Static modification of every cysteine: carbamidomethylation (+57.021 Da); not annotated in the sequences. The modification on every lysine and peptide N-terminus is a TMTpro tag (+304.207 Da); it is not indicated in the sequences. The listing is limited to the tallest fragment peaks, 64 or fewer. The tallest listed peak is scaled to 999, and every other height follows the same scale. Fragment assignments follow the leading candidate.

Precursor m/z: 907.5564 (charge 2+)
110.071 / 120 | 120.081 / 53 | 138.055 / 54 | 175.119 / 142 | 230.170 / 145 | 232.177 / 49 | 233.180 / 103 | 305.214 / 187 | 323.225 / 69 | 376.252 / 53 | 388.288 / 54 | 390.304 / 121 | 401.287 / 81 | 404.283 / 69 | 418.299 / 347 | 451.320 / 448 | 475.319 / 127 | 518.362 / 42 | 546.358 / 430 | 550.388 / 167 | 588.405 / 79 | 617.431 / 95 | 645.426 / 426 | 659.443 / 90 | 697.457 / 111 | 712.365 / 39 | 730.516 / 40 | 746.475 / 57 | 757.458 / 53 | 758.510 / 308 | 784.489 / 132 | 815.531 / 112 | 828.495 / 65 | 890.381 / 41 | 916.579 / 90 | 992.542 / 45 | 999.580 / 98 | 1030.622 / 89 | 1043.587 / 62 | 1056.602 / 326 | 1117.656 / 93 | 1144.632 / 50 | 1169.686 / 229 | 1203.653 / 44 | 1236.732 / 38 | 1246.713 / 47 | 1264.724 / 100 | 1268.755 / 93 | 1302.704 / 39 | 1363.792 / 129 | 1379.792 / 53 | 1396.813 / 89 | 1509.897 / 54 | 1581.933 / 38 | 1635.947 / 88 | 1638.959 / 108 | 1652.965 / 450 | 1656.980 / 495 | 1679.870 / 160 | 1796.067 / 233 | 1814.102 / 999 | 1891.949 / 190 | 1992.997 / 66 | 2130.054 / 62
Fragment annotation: y1 +K at 451.32; y2 +V at 550.39; y3 +F at 697.46; y4 +S at 784.49; y6 +TN at 999.58; y7 +G at 1056.60; y8 +L at 1169.69; y9 +V at 1268.76; y10 +Q at 1396.81; b1 +L at 418.30; b2 +Q at 546.36; b3 +V at 645.43; b4 +L at 758.51; b5 +G at 815.53; b6 +T at 916.58; b7 +N at 1030.62; b8 +S at 1117.66; b9 +F at 1264.72; b10 +V at 1363.79; y10-NH3 at 1379.79; b9-H2O at 1246.71; a1 at 390.30; a2 at 518.36; a3 at 617.43; a4 at 730.52; a9 at 1236.73; precursor at 1814.10; imm F at 120.08; intact tag at 305.21
Sequence: LQVLGTNSFVK - very strong
Precursor mass error: +1.3 ppm | Explained intensity: 60% | Bond coverage: 10 of 10 | Source protein: EFR3 homolog A (Efr3a, A0ABK0LXL3) | Protein positions: 142-152 | Organism: Rattus norvegicus | Measured neutral mass: 1813.098 Da | Order not shown by the fragments: none

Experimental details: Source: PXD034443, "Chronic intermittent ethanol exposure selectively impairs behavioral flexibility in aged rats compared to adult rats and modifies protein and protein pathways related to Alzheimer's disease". The sample was obtained from Rattus norvegicus. Cleaved with trypsin. Acquisition instrument: Q Exactive HF.